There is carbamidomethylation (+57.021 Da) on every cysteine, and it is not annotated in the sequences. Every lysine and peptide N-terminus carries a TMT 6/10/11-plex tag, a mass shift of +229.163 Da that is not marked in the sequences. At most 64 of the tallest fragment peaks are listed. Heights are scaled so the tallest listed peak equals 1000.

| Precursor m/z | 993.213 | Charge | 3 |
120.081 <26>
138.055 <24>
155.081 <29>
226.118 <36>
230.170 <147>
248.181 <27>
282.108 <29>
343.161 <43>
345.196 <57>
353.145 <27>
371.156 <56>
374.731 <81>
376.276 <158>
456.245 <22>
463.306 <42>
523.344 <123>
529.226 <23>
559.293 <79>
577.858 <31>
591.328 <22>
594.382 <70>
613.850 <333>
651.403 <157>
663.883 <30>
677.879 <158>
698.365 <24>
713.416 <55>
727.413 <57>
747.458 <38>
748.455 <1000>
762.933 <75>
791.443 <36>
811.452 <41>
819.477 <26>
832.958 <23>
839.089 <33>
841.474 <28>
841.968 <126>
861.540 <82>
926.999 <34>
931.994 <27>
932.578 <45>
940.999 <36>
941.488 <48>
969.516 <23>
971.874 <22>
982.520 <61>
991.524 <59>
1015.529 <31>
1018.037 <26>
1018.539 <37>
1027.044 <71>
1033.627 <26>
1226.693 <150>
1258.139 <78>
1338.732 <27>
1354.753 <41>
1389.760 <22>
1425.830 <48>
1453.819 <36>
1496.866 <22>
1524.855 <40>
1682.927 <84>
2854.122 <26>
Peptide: DVDRIIGLDQVAGM(ox)SETALPGAFK
Confidence: 0.90
Formula: C125[13C]8H219N31[15N]2O41S | Theoretical neutral mass: 2976.5996 Da | Intensity explained: 72% | Bonds covered: 15 of 23 | Organism: Homo sapiens | Precursor neutral mass: 2976.617 Da
Fragment matches: 120.081 is Imm-F; 155.081 is internal PG; 226.118 is internal PGA; 230.170 is tag ion; 343.161 is internal DQV; 345.196 is b1; 374.731 is y5^2+; 376.276 is y1; 456.245 is internal LDQV; 523.344 is y2; 559.293 is b3; 594.382 is y3; 613.850 is b9^2+; 651.403 is y4; 677.879 is b10^2+; 698.365 is b4-NH3; 727.413 is b11^2+; 748.455 is y5; 762.933 is b12^2+; 791.443 is b13^2+; 811.452 is b5-NH3; 861.540 is y6; 932.578 is y7; 971.874 is p-CH4SO^3+; 1033.627 is y8; 1226.693 is b9; 1354.753 is b10; 1389.760 is y12-CH4SO; 1425.830 is a11; 1453.819 is b11; 1496.866 is a12; 1524.855 is b12

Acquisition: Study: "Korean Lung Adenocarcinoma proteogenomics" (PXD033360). The analysed material came from Homo sapiens. Sample conditions: material: lung tissue; clinical group: never-smoker lung adenocarcinoma without EGFR or ALK alteration; extract: tryptic peptides, high-pH reversed-phase fraction, global proteome; fraction: 3. Protein digestion was performed with trypsin. Fragmentation: HCD; instrument: Q Exactive.